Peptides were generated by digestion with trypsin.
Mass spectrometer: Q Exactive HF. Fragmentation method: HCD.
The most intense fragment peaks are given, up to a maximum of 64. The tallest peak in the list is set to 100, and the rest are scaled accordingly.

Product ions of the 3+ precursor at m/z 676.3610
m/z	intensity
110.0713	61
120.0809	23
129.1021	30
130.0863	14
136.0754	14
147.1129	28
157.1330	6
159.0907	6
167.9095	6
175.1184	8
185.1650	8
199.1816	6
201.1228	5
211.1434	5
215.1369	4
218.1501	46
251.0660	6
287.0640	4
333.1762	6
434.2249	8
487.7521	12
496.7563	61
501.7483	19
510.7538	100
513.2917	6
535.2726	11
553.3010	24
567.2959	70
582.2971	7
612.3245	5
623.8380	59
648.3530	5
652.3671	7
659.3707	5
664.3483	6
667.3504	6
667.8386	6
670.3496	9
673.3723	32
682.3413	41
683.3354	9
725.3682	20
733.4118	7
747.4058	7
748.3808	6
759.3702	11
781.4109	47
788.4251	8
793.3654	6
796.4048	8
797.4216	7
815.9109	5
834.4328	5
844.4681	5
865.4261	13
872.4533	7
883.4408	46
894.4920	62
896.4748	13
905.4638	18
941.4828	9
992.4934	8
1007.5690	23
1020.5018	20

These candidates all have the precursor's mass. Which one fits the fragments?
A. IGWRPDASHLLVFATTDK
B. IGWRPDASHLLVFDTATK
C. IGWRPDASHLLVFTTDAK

Selected: C, IGWRPDASHLLVFTTDAK.

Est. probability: 0.99
Fragment ions:
510.7538,b9^2+
567.2959,b10^2+
894.4920,y8
110.0713,immonium H
623.8380,b11^2+
781.4109,y7
218.1501,y2
883.4408,b8
682.3413,y6
673.3723,b12^2+
129.1021,y1-H2O
147.1129,y1
120.0809,immonium F
1007.5690,y9
1020.5018,b9
725.3682,b6
501.7483,b9-H2O^2+
905.4638,b16^2+
130.0863,y1-NH3
865.4261,b8-H2O
535.2726,y5
434.2249,y4
788.4251,b14-H2O^2+
796.4048,b7
159.0907,immonium W
513.2917,b4
333.1762,y3
201.1228,y2-NH3